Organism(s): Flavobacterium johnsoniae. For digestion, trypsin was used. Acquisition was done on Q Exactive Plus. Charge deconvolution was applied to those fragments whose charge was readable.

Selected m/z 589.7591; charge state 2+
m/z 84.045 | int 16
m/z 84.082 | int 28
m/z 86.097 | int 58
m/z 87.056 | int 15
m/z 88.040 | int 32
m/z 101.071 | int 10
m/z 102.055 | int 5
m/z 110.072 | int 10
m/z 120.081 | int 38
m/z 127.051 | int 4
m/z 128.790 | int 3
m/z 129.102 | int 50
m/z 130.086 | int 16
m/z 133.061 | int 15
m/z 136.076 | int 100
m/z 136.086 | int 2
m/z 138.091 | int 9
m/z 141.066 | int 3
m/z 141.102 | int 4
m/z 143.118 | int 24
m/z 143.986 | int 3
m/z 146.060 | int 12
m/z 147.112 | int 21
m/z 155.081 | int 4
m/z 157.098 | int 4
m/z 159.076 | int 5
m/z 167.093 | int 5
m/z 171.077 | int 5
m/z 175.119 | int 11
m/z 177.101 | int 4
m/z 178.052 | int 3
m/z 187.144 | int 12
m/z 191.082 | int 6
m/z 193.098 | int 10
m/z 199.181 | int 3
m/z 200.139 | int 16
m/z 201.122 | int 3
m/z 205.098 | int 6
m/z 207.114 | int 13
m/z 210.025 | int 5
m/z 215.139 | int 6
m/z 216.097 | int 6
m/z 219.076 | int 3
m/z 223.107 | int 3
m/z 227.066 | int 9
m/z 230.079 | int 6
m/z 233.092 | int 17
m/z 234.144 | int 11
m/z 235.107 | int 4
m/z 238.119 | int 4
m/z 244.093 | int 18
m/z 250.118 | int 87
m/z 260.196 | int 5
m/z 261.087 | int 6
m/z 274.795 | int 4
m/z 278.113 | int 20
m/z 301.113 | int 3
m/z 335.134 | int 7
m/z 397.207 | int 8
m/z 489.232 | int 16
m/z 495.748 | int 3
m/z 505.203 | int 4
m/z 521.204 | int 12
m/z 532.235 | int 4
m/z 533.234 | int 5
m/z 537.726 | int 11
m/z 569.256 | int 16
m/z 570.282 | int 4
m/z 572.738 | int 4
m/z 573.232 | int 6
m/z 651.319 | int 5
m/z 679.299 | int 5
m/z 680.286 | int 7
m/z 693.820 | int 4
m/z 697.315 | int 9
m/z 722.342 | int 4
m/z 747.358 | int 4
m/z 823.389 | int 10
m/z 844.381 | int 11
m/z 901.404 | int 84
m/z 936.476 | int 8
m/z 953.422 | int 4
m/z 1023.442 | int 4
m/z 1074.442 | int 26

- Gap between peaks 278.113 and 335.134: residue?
  It works out to 57.021, which fits glycine (G) (residue mass 57.021).

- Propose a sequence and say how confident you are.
  NYGFQD[Carbamidomethyl]YSK
Probability: 90%

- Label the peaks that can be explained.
  imm. Y 136.076; a2 250.118; y7 901.404; y1-H2O 129.102; imm. F 120.081; imm. K-NH3 84.082; y1 147.112; b2 278.113; imm. Q-NH3 84.045; y1-NH3 130.086; y4 569.256; a1 87.056; y2 234.144; y6 844.381; imm. Q 101.071; y5 697.315; y3 397.207; y5-NH3 680.286; b3 335.134; b2-NH3 261.087; internal GF 205.098; y5-H2O 679.299; internal GF-CO 177.101; internal GFQD[Carbamidomethyl] 505.203; internal QD[Carbamidomethyl] 301.113

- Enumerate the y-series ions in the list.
  y1, y2, y3, y4, y5, y6 and y7.

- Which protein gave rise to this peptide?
  CubicO group peptidase, beta-lactamase class C family (SAMN05444388_102367, A0A1M5J3V2), residues 70 to 78 (not unique: other genes encoding it, 1).

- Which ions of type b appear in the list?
  b2 and b3.